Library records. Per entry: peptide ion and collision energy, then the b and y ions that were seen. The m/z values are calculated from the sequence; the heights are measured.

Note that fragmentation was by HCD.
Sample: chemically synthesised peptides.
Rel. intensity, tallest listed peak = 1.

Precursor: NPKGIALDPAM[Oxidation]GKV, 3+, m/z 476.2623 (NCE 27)
x=118.0863 y=0.03 annotation=y1
x=212.1030 y=0.02 annotation=b2
x=291.1739 y=0.04 annotation=b6++
x=303.2027 y=0.05 annotation=y3
x=309.6676 y=1.00 annotation=y6++
x=340.1979 y=0.04 annotation=b3
x=347.7159 y=0.03 annotation=b7++
x=367.1811 y=0.14 annotation=y7++
x=397.2194 y=0.04 annotation=b4
x=405.2294 y=0.13 annotation=b8++
x=450.2381 y=0.13 annotation=y4
x=453.7558 y=0.02 annotation=b9++
x=510.3035 y=0.12 annotation=b5
x=521.2752 y=0.14 annotation=y5
x=581.3406 y=0.58 annotation=b6
x=618.3279 y=0.86 annotation=y6
x=656.8683 y=0.01 annotation=y13++
x=694.4246 y=0.15 annotation=b7
x=733.3549 y=0.17 annotation=y7
x=809.4516 y=0.21 annotation=b8
x=846.4390 y=0.02 annotation=y8

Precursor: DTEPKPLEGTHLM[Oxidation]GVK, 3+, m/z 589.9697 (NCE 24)
x=217.0819 y=0.17 annotation=b2
x=429.7287 y=0.33 annotation=y8++
x=599.3184 y=0.50 annotation=y11++
x=711.8923 y=1.00 annotation=y13++
x=811.3981 y=0.17 annotation=b15++

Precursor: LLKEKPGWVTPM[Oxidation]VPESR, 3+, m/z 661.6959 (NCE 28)
x=175.1190 y=0.11 annotation=y1
x=227.1754 y=0.17 annotation=b2
x=244.6268 y=0.03 annotation=y4++
x=262.1510 y=0.24 annotation=y2
x=416.2051 y=1.00 annotation=y7++
x=466.7289 y=0.25 annotation=y8++
x=476.7844 y=0.05 annotation=b8++
x=484.3130 y=0.11 annotation=b4
x=488.2463 y=0.52 annotation=y4
x=526.3186 y=0.11 annotation=b9++
x=576.8424 y=0.21 annotation=b10++
x=587.3148 y=0.17 annotation=y5
x=612.4079 y=0.05 annotation=b5
x=686.3399 y=0.10 annotation=y12++
x=698.8865 y=0.03 annotation=b12++
x=734.3502 y=0.10 annotation=y6
x=750.3874 y=0.08 annotation=y13++
x=814.9087 y=0.13 annotation=y14++
x=831.4029 y=1.00 annotation=y7
x=878.9562 y=0.48 annotation=y15++
x=932.4506 y=0.32 annotation=y8
x=935.4982 y=0.06 annotation=y16++
x=952.5615 y=0.03 annotation=b8
x=1031.5190 y=0.06 annotation=y9
x=1051.6299 y=0.13 annotation=b9
x=1152.6776 y=0.22 annotation=b10
x=1371.6726 y=0.06 annotation=y12

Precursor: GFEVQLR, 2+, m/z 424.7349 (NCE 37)
x=175.1190 y=0.46 annotation=y1
x=205.0972 y=0.33 annotation=b2
x=288.2030 y=0.20 annotation=y2
x=334.1397 y=0.04 annotation=b3
x=416.2616 y=0.36 annotation=y3
x=515.3300 y=0.71 annotation=y4
x=644.3726 y=1.00 annotation=y5

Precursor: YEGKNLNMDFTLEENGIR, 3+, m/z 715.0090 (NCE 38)
x=175.1190 y=0.67 annotation=y1
x=288.2030 y=0.02 annotation=y2
x=293.1132 y=0.27 annotation=b2
x=345.2245 y=0.14 annotation=y3
x=350.1347 y=0.04 annotation=b3
x=459.2674 y=0.41 annotation=y4
x=533.2371 y=0.04 annotation=b9++
x=588.3100 y=0.52 annotation=y5
x=592.2725 y=0.07 annotation=b5
x=705.3566 y=0.11 annotation=b6
x=717.3526 y=1.00 annotation=y6
x=819.3995 y=0.14 annotation=b7
x=830.4366 y=0.81 annotation=y7
x=931.4843 y=0.55 annotation=y8
x=950.4400 y=0.03 annotation=b8
x=1065.4669 y=0.08 annotation=b9
x=1078.5527 y=0.22 annotation=y9
x=1193.5797 y=0.10 annotation=y10
x=1324.6201 y=0.03 annotation=y11